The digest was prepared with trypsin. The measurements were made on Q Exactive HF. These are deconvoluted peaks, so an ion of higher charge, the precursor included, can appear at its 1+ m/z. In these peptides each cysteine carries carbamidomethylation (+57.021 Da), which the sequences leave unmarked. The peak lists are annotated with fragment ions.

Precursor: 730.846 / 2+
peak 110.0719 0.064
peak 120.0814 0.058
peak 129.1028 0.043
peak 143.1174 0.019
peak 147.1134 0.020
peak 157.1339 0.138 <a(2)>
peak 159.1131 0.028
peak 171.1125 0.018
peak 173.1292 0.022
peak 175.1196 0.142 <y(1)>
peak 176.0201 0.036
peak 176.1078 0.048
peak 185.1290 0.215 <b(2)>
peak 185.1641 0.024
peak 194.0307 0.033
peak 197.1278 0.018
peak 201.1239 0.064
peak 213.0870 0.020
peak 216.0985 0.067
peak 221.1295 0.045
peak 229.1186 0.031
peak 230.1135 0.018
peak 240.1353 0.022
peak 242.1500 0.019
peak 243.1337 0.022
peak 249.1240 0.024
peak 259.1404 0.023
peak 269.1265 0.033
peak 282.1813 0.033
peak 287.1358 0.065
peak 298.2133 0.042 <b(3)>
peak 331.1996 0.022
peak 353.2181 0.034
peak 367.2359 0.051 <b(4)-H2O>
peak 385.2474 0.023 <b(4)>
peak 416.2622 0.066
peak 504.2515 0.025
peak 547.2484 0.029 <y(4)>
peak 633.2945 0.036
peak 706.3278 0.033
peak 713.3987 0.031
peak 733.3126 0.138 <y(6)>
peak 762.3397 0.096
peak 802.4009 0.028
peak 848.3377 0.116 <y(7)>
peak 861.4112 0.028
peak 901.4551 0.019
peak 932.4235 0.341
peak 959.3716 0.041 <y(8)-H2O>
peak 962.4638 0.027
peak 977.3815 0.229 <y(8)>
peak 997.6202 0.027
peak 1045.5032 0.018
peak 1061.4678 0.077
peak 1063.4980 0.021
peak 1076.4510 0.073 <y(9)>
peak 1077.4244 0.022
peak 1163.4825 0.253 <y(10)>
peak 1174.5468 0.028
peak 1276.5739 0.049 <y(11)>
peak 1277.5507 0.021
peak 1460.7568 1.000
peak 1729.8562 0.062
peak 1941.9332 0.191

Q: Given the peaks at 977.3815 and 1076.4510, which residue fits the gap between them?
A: The gap equals 99.0695 and corresponds to valine (V), which has a residue mass of 99.0684.

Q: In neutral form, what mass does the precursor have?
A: Subtract 1.00728 from the m/z and multiply the result by 2: 1459.677 Da.

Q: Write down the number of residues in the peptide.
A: The peptide has 13 residues.

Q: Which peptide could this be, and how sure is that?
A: ALLSVEDGEEQDR - 99%

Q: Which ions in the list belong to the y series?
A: y1, y4, y6, y7, y8, y9, y10 and y11.

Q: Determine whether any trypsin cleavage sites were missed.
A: None present.

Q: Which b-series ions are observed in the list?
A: b2, b3 and b4.